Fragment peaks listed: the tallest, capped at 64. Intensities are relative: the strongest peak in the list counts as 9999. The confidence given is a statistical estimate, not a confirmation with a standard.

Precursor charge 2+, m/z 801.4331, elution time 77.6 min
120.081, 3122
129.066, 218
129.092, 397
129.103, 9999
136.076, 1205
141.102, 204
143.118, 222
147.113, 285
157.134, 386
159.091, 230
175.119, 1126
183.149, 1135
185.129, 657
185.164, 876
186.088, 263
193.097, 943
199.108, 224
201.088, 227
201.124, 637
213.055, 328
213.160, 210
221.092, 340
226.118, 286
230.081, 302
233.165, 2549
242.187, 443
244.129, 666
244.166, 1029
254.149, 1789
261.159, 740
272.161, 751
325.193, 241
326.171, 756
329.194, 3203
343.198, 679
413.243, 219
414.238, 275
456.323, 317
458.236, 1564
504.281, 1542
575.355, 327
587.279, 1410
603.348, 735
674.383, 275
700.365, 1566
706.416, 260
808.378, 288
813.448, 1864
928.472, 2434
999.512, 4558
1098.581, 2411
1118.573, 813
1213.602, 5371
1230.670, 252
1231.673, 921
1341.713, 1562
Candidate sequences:
#1 FLKDVADLLEEPGR 0.85
#2 FLKDVADILEEPGR 0.10
Chemical formula: C72H116N18O23
Calculated monoisotopic mass: 1600.8461 Da
Mass error: +3.5 ppm
Explained intensity: 59%
Bonds covered: 11 of 13
Observed mass: 1600.852 Da
Peak identities, assuming the first: imm(F) at 120.08 | y1 at 175.12 | a2 at 233.17 | internal LK at 242.19 | internal KD at 244.13 | b2 at 261.16 | y3 at 329.19 | internal KDV at 343.20 | internal ADLL at 413.24 | internal KDVA at 414.24 | y4 at 458.24 | b4 at 504.28 | a5 at 575.36 | y5 at 587.28 | b5 at 603.35 | b6 at 674.38 | y6 at 700.37 | y7 at 813.45 | y8 at 928.47 | y9 at 999.51 | y10 at 1098.58 | y11 at 1213.60 | y12 at 1341.71

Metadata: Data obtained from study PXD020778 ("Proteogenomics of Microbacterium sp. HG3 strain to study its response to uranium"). Sample source (organism): Microbacterium sp. Recorded for this sample: strain: HG3. The proteins were cleaved with trypsin. The spectra were recorded on Q Exactive HF.